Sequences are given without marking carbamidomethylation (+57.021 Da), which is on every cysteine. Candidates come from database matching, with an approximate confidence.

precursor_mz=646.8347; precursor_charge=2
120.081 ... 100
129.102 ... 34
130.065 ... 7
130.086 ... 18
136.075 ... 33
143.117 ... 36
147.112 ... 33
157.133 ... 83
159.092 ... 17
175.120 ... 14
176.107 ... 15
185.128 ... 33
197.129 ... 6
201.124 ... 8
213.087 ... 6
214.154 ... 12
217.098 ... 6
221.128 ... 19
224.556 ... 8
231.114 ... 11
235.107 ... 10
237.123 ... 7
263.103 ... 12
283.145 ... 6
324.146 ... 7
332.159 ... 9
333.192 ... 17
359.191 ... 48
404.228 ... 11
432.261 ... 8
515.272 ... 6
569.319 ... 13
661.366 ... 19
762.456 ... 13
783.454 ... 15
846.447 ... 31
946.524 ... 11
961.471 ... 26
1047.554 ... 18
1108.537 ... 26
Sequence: AIFDGQGSLAWK
Probability: 99%
PTMs: none | Precursor mass error: -1.0 ppm | Explained intensity: 59% | Bonds covered: 7 of 11 | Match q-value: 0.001 | Order taken from the database: A1-I2, G5-Q6, G7-L9
Fragment annotation:
m/z 120.081: immonium F
m/z 157.133: a2+
m/z 129.102: y1-H2O+
m/z 185.128: b2+
m/z 147.112: y1+
m/z 846.447: y8+
m/z 961.471: y9+
m/z 1108.537: y10+
m/z 661.366: y6+
m/z 130.086: y1-NH3+
m/z 333.192: y2+
m/z 159.092: immonium W
m/z 263.103: FD internal
m/z 404.228: y3+
m/z 235.107: FD-CO internal
m/z 201.124: SL internal

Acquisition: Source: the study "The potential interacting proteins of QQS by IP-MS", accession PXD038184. The sample originates from Arabidopsis thaliana. Recorded for this sample: material: anthers; time: flower stage 12-15; extract: immunoprecipitate. Proteolysis was carried out with trypsin. The instrument was LTQ, and the fragmentation method was HCD.